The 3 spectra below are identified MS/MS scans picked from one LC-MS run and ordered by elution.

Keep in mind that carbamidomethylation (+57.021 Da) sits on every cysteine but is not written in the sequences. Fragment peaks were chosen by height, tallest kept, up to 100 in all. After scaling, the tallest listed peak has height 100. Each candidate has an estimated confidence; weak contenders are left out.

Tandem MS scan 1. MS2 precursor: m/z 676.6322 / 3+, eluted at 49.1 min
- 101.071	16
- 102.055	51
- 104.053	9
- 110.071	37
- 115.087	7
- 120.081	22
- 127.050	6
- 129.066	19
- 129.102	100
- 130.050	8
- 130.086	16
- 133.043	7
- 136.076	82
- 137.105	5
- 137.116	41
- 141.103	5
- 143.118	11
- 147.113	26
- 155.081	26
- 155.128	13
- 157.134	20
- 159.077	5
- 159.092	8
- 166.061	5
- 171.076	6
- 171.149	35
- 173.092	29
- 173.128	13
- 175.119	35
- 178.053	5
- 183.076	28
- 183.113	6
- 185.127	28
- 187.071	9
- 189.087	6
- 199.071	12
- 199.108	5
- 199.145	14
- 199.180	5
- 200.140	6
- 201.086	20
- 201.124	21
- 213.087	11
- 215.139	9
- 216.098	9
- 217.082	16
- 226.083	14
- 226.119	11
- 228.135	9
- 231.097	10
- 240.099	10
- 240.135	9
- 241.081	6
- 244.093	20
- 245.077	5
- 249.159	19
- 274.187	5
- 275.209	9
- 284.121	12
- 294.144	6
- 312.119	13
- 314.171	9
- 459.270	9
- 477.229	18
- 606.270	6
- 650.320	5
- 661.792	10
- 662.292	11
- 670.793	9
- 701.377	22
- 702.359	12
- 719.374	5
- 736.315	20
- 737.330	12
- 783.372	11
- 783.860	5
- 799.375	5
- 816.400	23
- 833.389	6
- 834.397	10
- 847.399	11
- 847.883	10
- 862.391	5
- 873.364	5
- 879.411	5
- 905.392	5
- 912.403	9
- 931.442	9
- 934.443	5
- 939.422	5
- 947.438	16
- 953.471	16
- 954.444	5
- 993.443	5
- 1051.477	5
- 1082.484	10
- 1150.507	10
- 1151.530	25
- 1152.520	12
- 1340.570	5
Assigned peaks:
y1 175.12
y2 274.19
y4 459.27
y6 701.38
y7 816.40
y8 953.47
y8 2+ 477.23
y9 1082.48
y10 2+ 606.27
y11 1340.57
y11 2+ 670.79
y12 2+ 736.32
b2 201.09
y7-NH3 799.38
y11-H2O 2+ 661.79
y11-NH3 2+ 662.29
y13-H2O 2+ 783.86
y15-H2O 2+ 905.39
b2-H2O 183.08
b3-H2O 312.12
a1 102.06
a2 173.09
Imm-Q 101.07
Imm-M 104.05
Imm-H 110.07
Call: EAENLMQ[+0.9840]EEHDNQANVR
Chance of being right: 99%
Close rivals: none close
Precursor mass error: +4.8 ppm; Intensity explained: 30%; Cleavages seen: 11 of 16; Protein match: Antiviral innate immune response effector IFIT1 (IFIT1, P09914); Species: Homo sapiens; Stretches of unproven order: E1-A2, E3-L5, N12-Q13, A14-N15

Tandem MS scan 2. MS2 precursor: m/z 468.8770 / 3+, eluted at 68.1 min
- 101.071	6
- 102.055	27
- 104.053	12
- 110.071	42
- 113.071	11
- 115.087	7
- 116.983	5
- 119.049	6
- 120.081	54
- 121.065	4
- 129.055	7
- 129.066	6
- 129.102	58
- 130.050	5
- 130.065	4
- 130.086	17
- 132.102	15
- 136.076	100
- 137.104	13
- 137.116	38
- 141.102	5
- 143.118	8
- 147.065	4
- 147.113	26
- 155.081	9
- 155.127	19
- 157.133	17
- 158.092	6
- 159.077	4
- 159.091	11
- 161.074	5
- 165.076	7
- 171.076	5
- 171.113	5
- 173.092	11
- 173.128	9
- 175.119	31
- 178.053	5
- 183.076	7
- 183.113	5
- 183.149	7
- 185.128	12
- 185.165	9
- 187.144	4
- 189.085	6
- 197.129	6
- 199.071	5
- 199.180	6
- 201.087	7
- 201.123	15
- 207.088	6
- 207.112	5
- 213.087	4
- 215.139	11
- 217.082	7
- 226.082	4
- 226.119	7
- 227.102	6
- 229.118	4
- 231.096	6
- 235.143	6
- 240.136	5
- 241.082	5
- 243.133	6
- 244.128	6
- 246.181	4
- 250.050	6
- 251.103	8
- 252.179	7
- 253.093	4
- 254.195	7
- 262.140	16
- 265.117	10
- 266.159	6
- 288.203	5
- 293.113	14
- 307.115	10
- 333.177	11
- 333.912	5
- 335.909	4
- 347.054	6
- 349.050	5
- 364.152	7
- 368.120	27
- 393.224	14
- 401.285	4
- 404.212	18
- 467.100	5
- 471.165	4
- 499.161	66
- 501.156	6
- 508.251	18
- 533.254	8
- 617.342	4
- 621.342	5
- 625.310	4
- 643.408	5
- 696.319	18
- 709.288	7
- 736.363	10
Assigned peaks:
y1 147.11
y2 262.14
y3 333.18
y4 404.21
y5 533.25
y6 696.32
b2 253.09
b3 368.12
b4 499.16
y1-H2O 129.10
y1-NH3 130.09
y2-H2O 244.13
b4-H2O 2+ 241.08
a4 471.17
int YEA 364.15
Imm-E 102.06
Imm-M 104.05
Imm-H 110.07
Imm-Y 136.08
Call: HN[+0.9840]DMPIYEAADK
Chance of being right: 99%
Close rivals: none close
Precursor mass error: +4.6 ppm; Intensity explained: 41%; Cleavages seen: 9 of 11; Protein match: E3 ubiquitin-protein ligase UBR4 (UBR4, Q5T4S7); Species: Homo sapiens; Stretches of unproven order: H1-N2, P5-I6

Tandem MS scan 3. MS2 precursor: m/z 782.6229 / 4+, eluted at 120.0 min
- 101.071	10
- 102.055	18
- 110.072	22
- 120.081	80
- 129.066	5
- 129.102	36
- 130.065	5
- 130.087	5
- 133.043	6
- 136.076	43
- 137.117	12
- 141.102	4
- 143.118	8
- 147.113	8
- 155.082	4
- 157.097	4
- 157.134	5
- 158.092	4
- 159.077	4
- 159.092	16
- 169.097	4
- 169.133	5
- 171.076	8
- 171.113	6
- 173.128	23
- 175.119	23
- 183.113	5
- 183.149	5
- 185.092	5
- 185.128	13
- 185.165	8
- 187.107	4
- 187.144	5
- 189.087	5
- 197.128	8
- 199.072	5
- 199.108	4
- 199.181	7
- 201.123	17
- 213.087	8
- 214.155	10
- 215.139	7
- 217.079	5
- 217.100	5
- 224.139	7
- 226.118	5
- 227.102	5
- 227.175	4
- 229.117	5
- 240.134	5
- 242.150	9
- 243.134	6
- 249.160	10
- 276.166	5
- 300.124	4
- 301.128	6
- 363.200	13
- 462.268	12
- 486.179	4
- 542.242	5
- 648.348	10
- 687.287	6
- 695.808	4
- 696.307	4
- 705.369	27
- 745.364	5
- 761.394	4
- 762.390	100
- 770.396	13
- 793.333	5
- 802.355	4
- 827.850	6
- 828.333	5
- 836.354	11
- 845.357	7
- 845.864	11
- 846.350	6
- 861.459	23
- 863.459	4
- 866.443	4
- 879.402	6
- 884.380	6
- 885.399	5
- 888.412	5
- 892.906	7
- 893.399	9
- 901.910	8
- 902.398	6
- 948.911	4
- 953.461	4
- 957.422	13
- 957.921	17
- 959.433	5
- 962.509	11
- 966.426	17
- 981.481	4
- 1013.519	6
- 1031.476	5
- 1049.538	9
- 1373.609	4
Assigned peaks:
y1 175.12
y2 276.17
y3 363.20
y4 462.27
y5 648.35
y6 705.37
y7 762.39
y8 861.46
y9 962.51
y10 1049.54
b2 242.15
b12 2+ 695.81
b15 2+ 845.36
b16 2+ 901.91
y1-NH3 158.09
y7-NH3 745.36
b2-H2O 224.14
b14-NH3 2+ 793.33
b15-H2O 2+ 836.35
b16-H2O 2+ 892.91
b16-NH3 2+ 893.40
b17-H2O 2+ 957.42
b17-NH3 2+ 957.92
a1 101.07
a2 214.16
int VG-CO 129.10
int VG 157.10
int TG 159.08
int VS-H2O 169.10
int ST-H2O 171.08
int SL-CO 173.13
int SL-H2O 183.11
int PD-CO 185.09
int VS 187.11
int ST 189.09
int EP-CO 199.11
int SL 201.12
int PD 213.09
int LE-CO 215.14
int EP 227.10
int LE 243.13
int GGW 301.13
int PDSLE 542.24
Imm-E 102.06
Imm-H 110.07
Imm-F 120.08
Imm-C(cam) 133.04
Imm-Y 136.08
Imm-W 159.09
b12 2+ isotope 696.31
b15 2+ isotope 845.86
Call: QLKESGYCTGHEPDSLEFSTVGGWVSTR
Chance of being right: 99%
Close rivals: none close
Precursor mass error: +8.7 ppm; Intensity explained: 71%; Cleavages seen: 14 of 27; Protein match: Alkyldihydroxyacetonephosphate synthase, peroxisomal (AGPS, O00116); Species: Homo sapiens; Stretches of unproven order: Q1-L2, K3-E12, P13-S15, E17-F18

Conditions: Organism(s): Homo sapiens. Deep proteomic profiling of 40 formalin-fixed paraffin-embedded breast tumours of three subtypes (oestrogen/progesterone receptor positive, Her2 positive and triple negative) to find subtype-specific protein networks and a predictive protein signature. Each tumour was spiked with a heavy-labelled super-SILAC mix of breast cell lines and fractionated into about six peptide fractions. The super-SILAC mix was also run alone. Conditions of this sample: material: breast tumour tissue (FFPE) spiked with super-SILAC mix. The sample was digested using trypsin. Fragmented using HCD.